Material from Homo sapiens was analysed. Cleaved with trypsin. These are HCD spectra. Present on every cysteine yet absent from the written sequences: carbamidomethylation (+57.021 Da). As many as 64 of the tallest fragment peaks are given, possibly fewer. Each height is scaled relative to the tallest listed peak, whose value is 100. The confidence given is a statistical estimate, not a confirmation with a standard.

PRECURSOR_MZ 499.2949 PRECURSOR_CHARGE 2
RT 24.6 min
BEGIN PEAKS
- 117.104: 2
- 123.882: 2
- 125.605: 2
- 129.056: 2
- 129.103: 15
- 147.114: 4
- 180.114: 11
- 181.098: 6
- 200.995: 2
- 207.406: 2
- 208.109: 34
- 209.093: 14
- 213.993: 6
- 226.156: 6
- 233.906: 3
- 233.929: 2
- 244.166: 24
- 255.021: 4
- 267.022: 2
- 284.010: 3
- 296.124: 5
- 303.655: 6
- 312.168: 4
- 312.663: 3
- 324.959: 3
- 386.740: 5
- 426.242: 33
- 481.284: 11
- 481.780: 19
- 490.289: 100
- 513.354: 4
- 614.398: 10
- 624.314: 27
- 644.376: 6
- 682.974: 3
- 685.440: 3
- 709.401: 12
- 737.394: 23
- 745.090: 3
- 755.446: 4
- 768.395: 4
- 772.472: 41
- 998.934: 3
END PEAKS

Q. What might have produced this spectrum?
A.
1. QPSATRLPK - 99%

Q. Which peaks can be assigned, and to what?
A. 129.10 -> y1-H2O, 147.11 -> y1, 208.11 -> b2-H2O, 209.09 -> b2-NH3, 226.16 -> y2-H2O, 244.17 -> y2, 296.12 -> b3-NH3, 312.17 -> b6-H2O^2+, 312.66 -> b6-NH3^2+, 386.74 -> y7^2+, 426.24 -> b8^2+, 490.29 -> precursor-H2O^2+, 513.35 -> y4, 614.40 -> y5, 624.31 -> b6-NH3, 685.44 -> y6, 737.39 -> b7-NH3, 755.45 -> y7-NH3, 772.47 -> y7

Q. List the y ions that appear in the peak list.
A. y1, y2, y4, y5, y6 and y7.

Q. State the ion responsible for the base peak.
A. The signal at m/z 490.289 is annotated precursor-H2O^2+: the whole peptide after loss of water.

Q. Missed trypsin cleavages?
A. 1 missed, following R6.